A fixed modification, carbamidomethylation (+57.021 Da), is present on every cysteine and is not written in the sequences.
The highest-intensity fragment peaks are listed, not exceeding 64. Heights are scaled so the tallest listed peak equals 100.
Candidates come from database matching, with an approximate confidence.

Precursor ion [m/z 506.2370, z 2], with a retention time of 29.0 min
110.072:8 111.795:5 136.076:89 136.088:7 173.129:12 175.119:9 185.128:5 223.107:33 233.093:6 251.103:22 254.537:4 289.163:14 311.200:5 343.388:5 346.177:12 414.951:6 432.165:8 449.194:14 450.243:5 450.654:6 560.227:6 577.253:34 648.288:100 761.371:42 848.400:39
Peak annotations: 175.119 -> y1, 289.163 -> y3, 449.194 -> y4, 577.253 -> y5, 648.288 -> y6, 761.371 -> y7, 848.400 -> y8, 251.103 -> b2, 432.165 -> y4-NH3, 560.227 -> y5-NH3, 233.093 -> b2-H2O, 346.177 -> b3-H2O, 223.107 -> a2, 185.128 -> IA internal, 136.076 -> immonium Y
Sequences that fit:
1. YSIAQCGGR (confidence 99%)
PTMs: only the fixed ones; Intensity explained: 87%; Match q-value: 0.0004; Source protein: Cubilin (CUBN, O60494); Measured neutral mass: 1010.459 Da; Order not shown by the fragments: none

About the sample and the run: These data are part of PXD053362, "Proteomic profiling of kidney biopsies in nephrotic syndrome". The sample is from Homo sapiens. Kidney biopsies from children and adults with idiopathic nephrotic syndrome, classified as minimal change disease or focal segmental glomerulosclerosis across three age groups, were laser-microdissected into glomeruli and tubulointerstitium and analysed by label-free proteomics. The aim was to find proteomic patterns related to histological pattern and age. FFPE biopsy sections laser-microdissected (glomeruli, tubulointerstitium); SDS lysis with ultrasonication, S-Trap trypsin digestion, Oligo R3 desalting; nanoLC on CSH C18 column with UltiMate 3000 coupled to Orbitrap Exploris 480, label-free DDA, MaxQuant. Experimental condition: material: laser-microdissected kidney biopsy tissue (FFPE); clinical group: idiopathic nephrotic syndrome. Proteins were subjected to digestion with trypsin. Run on Orbitrap Exploris 480, fragmented with HCD.